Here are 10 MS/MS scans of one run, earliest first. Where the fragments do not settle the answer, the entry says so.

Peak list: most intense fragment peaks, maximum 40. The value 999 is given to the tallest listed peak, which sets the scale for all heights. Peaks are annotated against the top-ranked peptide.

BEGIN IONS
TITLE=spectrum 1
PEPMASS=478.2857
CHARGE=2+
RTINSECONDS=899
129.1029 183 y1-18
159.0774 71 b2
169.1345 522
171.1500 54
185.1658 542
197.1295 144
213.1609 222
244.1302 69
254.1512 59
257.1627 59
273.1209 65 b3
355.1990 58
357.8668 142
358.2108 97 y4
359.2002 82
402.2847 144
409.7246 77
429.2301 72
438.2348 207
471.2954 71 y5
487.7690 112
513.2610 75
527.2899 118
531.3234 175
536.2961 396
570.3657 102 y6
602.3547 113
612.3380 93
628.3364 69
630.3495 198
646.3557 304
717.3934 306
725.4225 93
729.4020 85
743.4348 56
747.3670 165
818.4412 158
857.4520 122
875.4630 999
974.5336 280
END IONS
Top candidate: TGNIVLGPGK (0.90)
Another precursor seems to contribute: IVVDKSTVPVGTADEVRK, charge 4, m/z 479.03; its peaks: b2 213.16, y3 402.28, y5 646.36, y6 717.39, b7 743.43, y7 818.44, y8 875.46, y9 974.53

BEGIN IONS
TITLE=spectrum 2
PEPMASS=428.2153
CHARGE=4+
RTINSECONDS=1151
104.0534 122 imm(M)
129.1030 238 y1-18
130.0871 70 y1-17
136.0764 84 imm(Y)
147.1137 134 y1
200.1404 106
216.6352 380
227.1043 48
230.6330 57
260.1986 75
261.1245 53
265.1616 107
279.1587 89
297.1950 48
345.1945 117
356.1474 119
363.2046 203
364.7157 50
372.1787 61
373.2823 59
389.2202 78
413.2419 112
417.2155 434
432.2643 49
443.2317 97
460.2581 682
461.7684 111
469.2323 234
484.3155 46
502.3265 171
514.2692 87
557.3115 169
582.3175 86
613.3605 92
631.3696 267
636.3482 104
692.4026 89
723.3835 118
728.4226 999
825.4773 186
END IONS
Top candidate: VYHLDRGYEAMEVK (0.60) or another sequence or form (0.40)
Another precursor seems to contribute: AKYPPPEELIK, charge 3, m/z 428.91; its peaks: b2 200.14, y2 260.20, b3 363.20, y3 373.28, b4 460.26, y4 502.33, b5 557.31, y5 631.37, y6 728.42, y7 825.48

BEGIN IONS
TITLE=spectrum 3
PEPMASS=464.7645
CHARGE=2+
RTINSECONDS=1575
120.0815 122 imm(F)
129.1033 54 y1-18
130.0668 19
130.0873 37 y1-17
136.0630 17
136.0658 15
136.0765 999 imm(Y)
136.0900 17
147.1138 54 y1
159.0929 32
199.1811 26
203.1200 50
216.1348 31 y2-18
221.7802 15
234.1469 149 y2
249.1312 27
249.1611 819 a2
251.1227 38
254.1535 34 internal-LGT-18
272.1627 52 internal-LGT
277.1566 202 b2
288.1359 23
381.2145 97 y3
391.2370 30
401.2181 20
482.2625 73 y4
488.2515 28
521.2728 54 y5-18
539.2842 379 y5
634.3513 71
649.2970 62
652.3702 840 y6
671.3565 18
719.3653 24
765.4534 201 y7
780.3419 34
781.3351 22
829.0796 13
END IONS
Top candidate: YLLGTFSK (0.99)

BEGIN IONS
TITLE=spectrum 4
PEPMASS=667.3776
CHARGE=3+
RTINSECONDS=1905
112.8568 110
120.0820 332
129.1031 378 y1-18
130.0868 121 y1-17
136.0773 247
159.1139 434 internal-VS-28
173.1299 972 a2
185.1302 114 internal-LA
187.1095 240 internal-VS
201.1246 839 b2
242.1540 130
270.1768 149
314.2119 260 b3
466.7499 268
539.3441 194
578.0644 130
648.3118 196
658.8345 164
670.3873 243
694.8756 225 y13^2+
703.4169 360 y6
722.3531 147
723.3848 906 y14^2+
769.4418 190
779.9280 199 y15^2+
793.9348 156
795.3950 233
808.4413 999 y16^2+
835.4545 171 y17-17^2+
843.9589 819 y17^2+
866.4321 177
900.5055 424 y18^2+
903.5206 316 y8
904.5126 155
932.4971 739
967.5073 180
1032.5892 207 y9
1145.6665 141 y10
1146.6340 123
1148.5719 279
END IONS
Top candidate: SILAGLGGGELETVSLRAEK (0.90)

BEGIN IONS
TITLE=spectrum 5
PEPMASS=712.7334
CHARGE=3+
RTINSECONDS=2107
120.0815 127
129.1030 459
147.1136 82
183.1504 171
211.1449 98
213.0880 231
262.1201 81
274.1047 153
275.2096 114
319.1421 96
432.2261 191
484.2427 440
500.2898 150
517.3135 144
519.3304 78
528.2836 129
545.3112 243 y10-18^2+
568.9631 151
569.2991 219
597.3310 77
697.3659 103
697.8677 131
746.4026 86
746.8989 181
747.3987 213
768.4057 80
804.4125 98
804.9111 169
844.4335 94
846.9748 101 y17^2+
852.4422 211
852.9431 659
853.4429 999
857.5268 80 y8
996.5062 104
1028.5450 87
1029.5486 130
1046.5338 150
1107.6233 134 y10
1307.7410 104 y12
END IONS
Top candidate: TATGIGASAVSISYAAVELAKR (0.60) or another sequence or form (0.40)

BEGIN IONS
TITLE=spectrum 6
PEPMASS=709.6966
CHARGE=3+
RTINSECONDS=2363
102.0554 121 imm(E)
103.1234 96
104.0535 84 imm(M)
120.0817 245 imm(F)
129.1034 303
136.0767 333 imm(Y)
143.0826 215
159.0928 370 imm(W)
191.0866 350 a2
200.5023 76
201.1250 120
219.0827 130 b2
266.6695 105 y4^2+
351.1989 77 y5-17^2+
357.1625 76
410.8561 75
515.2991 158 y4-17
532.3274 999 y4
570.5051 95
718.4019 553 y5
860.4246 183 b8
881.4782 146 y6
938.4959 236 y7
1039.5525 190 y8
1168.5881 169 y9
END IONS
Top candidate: SMEEAKLAVETGYWPLFR (0.90)

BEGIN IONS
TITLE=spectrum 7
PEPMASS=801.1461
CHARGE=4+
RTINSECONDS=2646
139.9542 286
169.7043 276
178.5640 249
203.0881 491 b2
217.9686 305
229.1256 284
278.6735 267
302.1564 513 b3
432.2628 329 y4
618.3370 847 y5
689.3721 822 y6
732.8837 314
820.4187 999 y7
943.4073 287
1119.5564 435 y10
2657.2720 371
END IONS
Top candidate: AMVLNSPSNPTGAHYTAEQLDAIMAWAVSR (0.60) or another sequence or form (0.40)

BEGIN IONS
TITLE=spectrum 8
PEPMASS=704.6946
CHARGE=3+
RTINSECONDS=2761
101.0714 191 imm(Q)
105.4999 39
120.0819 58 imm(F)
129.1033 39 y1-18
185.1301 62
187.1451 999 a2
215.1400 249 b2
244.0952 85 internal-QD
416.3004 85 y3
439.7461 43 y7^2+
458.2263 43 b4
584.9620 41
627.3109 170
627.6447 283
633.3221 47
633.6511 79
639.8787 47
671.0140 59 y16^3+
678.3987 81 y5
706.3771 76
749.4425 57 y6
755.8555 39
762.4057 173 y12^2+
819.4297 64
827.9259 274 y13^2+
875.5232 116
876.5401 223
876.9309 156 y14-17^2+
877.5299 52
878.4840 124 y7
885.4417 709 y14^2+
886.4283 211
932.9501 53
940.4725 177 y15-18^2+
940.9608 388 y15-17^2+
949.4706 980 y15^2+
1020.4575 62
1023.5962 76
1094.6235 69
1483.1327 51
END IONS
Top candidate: TLQDMINRFDEAFDRIK (0.99)

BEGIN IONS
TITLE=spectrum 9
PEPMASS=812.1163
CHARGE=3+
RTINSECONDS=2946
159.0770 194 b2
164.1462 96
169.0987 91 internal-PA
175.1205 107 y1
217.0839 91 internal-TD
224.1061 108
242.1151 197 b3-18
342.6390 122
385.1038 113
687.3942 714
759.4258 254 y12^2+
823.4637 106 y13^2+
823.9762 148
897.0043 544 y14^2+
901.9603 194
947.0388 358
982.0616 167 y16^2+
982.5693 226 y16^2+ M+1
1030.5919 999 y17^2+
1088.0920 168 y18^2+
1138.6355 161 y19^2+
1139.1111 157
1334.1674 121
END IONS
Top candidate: GTTDPAVFKEILREELAEIFR (0.90)

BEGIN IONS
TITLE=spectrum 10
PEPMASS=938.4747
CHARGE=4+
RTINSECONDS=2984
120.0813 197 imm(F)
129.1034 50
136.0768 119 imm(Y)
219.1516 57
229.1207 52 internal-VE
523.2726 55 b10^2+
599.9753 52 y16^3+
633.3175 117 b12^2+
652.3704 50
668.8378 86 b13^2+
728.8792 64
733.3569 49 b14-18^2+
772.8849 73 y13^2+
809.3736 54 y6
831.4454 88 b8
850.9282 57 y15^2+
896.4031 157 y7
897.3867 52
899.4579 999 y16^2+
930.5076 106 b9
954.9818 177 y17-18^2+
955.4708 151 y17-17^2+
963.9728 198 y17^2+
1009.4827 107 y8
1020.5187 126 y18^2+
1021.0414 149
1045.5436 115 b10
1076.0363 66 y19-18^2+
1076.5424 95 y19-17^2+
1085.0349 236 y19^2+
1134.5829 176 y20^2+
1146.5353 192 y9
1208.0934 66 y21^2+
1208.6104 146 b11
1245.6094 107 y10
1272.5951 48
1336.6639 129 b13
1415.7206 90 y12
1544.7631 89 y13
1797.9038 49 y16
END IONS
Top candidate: MSGKVTNLVDYGAFVELEPGVEGLVHISEMSWTR (0.99)

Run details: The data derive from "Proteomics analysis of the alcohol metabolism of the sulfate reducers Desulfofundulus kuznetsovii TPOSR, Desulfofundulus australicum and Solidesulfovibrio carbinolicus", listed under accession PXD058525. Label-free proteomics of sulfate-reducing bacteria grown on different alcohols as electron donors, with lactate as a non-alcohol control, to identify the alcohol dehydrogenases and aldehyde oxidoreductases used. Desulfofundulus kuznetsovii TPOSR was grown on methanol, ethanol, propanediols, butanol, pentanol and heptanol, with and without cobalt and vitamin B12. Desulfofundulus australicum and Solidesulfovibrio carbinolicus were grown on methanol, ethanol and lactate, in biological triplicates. Sample details: material: cells; genotype: wild type; treatment: electron donor: ethanol; dose: 20 mM; medium: sulfate basal medium with cobalt and vitamin B12; time: mid-exponential phase. The protein sample was treated with trypsin for digestion. Precursors were fragmented using HCD; instrument: Orbitrap Exploris 480.